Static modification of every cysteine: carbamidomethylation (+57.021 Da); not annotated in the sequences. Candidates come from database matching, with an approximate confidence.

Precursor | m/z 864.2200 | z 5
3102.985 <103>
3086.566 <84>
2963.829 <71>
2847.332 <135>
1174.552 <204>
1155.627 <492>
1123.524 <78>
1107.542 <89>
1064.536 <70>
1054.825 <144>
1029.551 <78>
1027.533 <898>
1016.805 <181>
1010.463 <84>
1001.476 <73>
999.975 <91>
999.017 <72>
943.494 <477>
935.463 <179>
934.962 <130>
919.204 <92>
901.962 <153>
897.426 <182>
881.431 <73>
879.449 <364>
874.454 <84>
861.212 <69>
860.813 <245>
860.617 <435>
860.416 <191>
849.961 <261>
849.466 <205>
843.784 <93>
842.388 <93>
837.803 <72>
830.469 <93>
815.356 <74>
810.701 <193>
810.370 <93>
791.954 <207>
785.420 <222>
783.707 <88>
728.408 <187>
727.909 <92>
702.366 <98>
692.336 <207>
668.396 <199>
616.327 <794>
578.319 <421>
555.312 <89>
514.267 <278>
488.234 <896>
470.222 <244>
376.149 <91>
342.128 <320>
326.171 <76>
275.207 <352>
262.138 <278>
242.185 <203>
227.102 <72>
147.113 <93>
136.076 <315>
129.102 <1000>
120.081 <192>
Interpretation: KDDTTFDEICVTKMSTRNCQGMDSVIKPLDTIPEDKK at M+1
Confidence: low, 55%
Neutral mass: 4316.064 Da (M+1 peak)
Marked peaks:
120.081	imm. F
129.102	y1-H2O
147.113	y1
227.102	b2-NH3
275.207	y2
326.171	internal-PLD
342.128	b3-NH3
470.222	internal-PEDK
578.319	y10++
616.327	y5
791.954	y14++
830.469	y7
849.466	y15++
849.961	y15++ isotope
860.416	precursor-H2O^5
860.617	precursor-NH3^5
860.813	precursor-NH3^5 isotope
943.494	y17++
999.017	y18-NH3++
1155.627	y10

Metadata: This sample is of Homo sapiens origin. Protease: trypsin. The data were collected using HCD fragmentation.